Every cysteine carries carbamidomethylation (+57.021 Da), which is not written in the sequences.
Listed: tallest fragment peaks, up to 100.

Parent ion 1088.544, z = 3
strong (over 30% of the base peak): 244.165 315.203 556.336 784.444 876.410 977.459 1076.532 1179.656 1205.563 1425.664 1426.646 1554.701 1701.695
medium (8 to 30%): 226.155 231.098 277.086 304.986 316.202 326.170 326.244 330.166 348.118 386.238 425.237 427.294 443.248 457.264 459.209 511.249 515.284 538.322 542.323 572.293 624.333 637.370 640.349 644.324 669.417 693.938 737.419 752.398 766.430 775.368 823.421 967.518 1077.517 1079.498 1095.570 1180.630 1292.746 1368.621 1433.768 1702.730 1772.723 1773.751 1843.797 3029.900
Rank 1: VLITEIDPINALQAAM[Oxidation]EGYEVTTMEEAAPK 0.99
Elemental formula: C142H231N33O50S2; Calculated mass: 3262.5989 Da; Matched intensity: 70%
Peaks accounted for:
226.155,y2-H2O
231.098,TE internal
244.165,y2
277.086,M[Oxidation]E internal
315.203,y3
326.170,IDP internal
326.244,b3
330.166,EVT internal
386.238,y4
427.294,b4
457.264,LITE internal
459.209,TEID internal
515.284,y5
538.322,b5-H2O
556.336,b5
637.370,PINALQ internal
644.324,y6
669.417,b6
766.430,b7-H2O
775.368,y7
784.444,b7
876.410,y8
977.459,y9
1076.532,y10
1179.656,b11
1205.563,y11
1292.746,b12
1368.621,y12
1425.664,y13
1554.701,y14
1843.797,y17

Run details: Digest: trypsin. Setup: Q Exactive HF-X, HCD.